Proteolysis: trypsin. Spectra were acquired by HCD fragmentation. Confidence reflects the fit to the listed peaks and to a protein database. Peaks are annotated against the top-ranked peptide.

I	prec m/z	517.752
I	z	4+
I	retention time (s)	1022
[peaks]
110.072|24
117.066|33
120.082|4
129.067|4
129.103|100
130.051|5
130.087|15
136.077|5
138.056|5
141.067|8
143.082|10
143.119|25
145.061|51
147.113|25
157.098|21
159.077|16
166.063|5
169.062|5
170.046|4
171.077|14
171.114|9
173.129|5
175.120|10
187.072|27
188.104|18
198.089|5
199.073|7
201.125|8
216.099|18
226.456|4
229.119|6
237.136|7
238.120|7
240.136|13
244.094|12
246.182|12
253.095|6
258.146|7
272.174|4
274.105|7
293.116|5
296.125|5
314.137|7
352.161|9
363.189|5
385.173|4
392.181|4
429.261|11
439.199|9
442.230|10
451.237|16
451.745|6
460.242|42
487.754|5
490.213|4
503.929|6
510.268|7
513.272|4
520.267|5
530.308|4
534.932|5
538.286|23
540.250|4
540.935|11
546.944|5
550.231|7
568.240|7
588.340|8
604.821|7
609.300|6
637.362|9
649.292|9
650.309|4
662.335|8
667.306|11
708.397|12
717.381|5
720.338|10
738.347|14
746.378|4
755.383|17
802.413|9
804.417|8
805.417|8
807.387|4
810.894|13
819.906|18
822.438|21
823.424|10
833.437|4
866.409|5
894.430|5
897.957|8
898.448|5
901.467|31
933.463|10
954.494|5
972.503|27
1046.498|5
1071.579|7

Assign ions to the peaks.
m/z 147.11: y1
m/z 363.19: y3
m/z 460.24: y4
m/z 588.34: y5
m/z 717.38: y6
m/z 804.42: y7
m/z 901.47: y8
m/z 451.24: y8^2+
m/z 972.50: y9
m/z 1071.58: y10
m/z 604.82: y11^2+
m/z 662.34: y12^2+
m/z 755.38: y14^2+
m/z 503.93: y14^3+
m/z 819.91: y15^2+
m/z 546.94: y15^3+
m/z 897.96: y17^2+
m/z 145.06: b2
m/z 274.11: b3
m/z 129.10: y1-H2O
m/z 130.09: y1-NH3
m/z 258.15: y2-H2O
m/z 442.23: y4-H2O
m/z 954.49: y9-H2O
m/z 746.38: y14-H2O^2+
m/z 810.89: y15-H2O^2+
m/z 490.21: b10-H2O^2+
m/z 667.31: b14-H2O^2+
m/z 117.07: a2
m/z 244.09: int GEG
m/z 296.13: int PSE-H2O
m/z 314.14: int PSE
m/z 352.16: int VDH
m/z 385.17: int APSE
m/z 439.20: int SVDH
m/z 110.07: immonium H
m/z 805.42: y7 13C

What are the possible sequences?
SGEGVESVDHVAPSEKPSEK [secure]

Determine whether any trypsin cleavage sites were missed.
It has none.

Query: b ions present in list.
b2 and b3.

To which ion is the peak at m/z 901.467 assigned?
m/z 901.467: y8, the last 8 residues (PSEKPSEK), charge 1+.

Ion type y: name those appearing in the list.
y1, y3, y4, y5, y6, y7, y8, y9, y10, y11, y12, y14, y15 and y17.